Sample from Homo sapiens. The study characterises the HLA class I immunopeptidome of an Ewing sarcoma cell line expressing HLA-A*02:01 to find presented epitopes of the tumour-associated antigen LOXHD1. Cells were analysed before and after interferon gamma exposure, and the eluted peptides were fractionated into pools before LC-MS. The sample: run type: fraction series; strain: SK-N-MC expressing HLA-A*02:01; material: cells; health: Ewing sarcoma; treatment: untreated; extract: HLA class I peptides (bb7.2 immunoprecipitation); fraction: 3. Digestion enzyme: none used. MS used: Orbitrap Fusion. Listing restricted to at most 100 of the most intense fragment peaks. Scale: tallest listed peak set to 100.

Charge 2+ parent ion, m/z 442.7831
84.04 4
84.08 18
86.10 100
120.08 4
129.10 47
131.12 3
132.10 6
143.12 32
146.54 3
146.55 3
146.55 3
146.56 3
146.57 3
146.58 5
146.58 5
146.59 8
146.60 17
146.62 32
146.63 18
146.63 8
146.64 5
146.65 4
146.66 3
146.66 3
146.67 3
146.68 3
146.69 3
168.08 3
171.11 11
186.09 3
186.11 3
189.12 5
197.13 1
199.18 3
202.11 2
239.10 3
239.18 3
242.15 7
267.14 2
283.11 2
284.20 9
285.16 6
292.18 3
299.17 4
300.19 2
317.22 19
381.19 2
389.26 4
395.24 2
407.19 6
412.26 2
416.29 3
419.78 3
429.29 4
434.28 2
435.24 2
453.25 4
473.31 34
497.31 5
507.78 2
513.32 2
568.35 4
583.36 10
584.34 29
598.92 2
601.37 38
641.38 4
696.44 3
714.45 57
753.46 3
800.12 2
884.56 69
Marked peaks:
mz,ion
84.04,imm Q-NH3
84.08,imm K-NH3
86.10,imm L/I
132.10,y1
143.12,a2
171.11,b2
186.09,internal QG
189.12,y2
242.15,internal IQ
284.20,b3
285.16,internal QGV
299.17,internal IQG
300.19,y3-NH3
317.22,y3
412.26,b4
416.29,y4
473.31,y5
568.35,b6
584.34,y6-NH3
601.37,y6
696.44,b7
714.45,y7
753.46,b8
884.56,prec
Candidate sequences:
1. GLIQGVKGL: 99%
Mods: none | Calculated mass: 883.5491 Da | Mass error: +2.9 ppm | Bonds covered: 7 of 8 | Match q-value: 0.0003 | Order not shown by the fragments: G1-L2